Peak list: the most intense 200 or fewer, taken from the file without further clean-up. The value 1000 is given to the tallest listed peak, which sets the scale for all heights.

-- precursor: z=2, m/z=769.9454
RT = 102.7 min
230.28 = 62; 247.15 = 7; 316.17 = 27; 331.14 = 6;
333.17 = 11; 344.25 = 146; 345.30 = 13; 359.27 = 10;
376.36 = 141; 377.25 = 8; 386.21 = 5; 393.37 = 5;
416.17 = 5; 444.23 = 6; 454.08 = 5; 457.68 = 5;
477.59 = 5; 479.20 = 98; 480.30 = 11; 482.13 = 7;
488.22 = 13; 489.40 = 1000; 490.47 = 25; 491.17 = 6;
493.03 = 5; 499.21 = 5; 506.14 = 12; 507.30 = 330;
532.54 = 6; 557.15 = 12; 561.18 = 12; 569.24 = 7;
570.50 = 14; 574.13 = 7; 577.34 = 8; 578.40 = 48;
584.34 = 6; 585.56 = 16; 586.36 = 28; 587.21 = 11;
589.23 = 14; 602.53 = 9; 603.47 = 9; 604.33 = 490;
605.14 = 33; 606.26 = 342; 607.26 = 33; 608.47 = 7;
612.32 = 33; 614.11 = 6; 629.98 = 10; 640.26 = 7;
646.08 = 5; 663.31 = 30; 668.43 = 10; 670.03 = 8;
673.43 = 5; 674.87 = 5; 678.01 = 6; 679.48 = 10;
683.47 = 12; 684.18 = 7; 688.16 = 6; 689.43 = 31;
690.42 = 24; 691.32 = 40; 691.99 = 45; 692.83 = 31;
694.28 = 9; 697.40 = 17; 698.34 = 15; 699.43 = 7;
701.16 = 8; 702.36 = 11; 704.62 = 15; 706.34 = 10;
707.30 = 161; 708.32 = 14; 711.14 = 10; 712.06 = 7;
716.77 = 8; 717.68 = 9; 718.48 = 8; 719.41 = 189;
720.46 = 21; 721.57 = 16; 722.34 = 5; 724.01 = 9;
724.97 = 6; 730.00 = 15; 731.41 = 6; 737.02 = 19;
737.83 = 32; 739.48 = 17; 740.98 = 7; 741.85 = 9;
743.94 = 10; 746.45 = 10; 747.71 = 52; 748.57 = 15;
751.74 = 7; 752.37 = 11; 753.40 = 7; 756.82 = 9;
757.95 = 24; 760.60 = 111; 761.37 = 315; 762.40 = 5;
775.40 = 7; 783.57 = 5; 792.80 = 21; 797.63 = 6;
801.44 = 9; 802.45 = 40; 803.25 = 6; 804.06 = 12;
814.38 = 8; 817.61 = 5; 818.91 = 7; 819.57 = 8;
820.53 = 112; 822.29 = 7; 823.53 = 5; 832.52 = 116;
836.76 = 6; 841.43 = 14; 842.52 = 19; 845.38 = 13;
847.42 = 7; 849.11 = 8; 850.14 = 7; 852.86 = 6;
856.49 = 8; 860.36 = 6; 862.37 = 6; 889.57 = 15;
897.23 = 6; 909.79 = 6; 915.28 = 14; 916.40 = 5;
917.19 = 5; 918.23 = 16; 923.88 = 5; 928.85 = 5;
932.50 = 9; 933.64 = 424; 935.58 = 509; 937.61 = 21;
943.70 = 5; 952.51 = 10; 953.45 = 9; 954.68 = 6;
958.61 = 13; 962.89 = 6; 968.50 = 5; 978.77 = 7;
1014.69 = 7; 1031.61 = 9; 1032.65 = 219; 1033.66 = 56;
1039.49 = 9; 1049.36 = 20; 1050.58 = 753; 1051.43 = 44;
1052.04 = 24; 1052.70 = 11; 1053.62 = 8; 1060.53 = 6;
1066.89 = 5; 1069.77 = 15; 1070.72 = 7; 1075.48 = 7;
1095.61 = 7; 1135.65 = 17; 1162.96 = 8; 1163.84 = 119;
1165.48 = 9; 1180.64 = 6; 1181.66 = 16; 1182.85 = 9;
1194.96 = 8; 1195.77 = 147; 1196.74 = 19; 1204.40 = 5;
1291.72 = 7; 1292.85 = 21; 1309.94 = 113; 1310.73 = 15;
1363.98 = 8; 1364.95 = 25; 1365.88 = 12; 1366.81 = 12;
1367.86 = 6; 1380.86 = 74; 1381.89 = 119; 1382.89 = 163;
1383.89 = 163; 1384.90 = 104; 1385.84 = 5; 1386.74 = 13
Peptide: (tmt)-NYVTIDDLK(tmt)
Match probability: 0.99
Modifications: a TMT 6/10/11-plex tag on the N-terminus and a TMT 6/10/11-plex tag on K9
Molecular formula: C64[13C]8H117N13[15N]2O21
Precursor mass error: +0.3 ppm
Protein: HNH domain-containing protein (PAPYR_3780, A0ABQ8ULI5)
Protein positions: 149-157
Taxon: Paratrimastix pyriformis
Neutral mass: 1537.876 Da
Fragment annotation:
mz,ion
316.17,a1
344.25,b1
376.36,y1
377.25,y1 M+1
479.20,a2
489.40,y2
490.47,y2 M+1
507.30,b2
578.40,a3
586.36,y3-H2O
587.21,y3-H2O M+1
604.33,y3
605.14,y3 M+1
606.26,b3
607.26,b3 M+1
689.43,b4-H2O
707.30,b4
708.32,b4 M+1
719.41,y4
720.46,y4 M+1
761.37,prec-H2O++
802.45,b5-H2O
820.53,b5
832.52,y5
933.64,y6
935.58,b6
1032.65,y7
1050.58,b7
1051.43,b7 M+1
1163.84,b8
1195.77,y8
1196.74,y8 M+1

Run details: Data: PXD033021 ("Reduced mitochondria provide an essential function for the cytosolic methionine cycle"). The sample derives from Paratrimastix pyriformis. Sample details: material: cells; tmt channels: differential centrifugation subcellular fractions (LOPIT). Digestion protease: trypsin. Acquisition: CID on Orbitrap Fusion. MS2 resolution: low (0.5 m/z tolerance).